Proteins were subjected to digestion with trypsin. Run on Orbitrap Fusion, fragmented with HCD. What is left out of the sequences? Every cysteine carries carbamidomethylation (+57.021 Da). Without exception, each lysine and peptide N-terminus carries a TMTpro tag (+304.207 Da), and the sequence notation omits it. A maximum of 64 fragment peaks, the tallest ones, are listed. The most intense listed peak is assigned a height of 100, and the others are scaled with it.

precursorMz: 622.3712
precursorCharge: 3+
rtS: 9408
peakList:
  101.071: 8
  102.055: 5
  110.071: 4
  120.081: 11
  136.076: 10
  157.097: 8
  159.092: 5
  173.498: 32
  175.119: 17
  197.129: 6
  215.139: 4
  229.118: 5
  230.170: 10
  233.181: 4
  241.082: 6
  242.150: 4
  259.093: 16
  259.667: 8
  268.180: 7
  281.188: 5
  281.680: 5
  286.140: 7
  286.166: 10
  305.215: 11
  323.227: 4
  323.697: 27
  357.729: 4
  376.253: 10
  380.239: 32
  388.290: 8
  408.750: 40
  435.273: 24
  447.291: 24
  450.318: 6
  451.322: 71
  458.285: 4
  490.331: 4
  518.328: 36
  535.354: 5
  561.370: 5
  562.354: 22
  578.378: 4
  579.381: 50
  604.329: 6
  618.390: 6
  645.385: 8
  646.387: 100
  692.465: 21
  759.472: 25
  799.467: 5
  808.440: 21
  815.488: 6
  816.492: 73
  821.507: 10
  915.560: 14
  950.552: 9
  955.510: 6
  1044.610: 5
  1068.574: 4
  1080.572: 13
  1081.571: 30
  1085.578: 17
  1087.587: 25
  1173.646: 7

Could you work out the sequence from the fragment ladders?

The precursor sits at m/z 622.3712 with charge 3+, so the neutral mass is 1864.092 Da.

y series | from C-terminus | start H2O + H+ (19.018):
y1 451.322: +432.304 = K(+304.21)
y2 579.381: +128.059 = Q
y3 692.465: +113.084 = L/I
y4 821.507: +129.042 = E
y5 950.552: +129.045 = E
From the end of the y ladder to the whole peptide (MH+): 914.55 = an open gap

b ladder as read from the N-terminus, with a proton (1.007) as the base:
b1 376.253: +375.246 = A with the terminal +304.21
b2 447.291: +71.038 = A
b3 518.328: +71.037 = A
b4 646.387: +128.059 = Q
b5 759.472: +113.085 = L/I
b6 816.492: +57.020 = G
b7 915.560: +99.068 = V
b8 1044.610: +129.050 = E
b9 1173.646: +129.036 = E
From the last b ion to the whole peptide (MH+, less water): 673.44 = an open gap

AAAQLGVEELQK, calculated mass 1864.092 Da, is the peptide that was matched. Telling L from I takes more than these masses.

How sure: 99%
Identified fragments: 101.071 is immonium Q, 102.055 is immonium E, 157.097 is internal-GV, 229.118 is internal-VE, 241.082 is internal-EE-H2O, 242.150 is internal-QL, 259.093 is internal-EE, 281.680 is y2-NH3^2, 286.140 is internal-GVE, 305.215 is tag ion, 376.253 is b1, 447.291 is b2, 451.322 is y1, 490.331 is a3, 518.328 is b3, 561.370 is y2-H2O, 562.354 is y2-NH3, 579.381 is y2, 618.390 is a4, 646.387 is b4, 692.465 is y3, 759.472 is b5, 799.467 is b6-NH3, 816.492 is b6, 821.507 is y4, 915.560 is b7, 950.552 is y5, 1044.610 is b8, 1173.646 is b9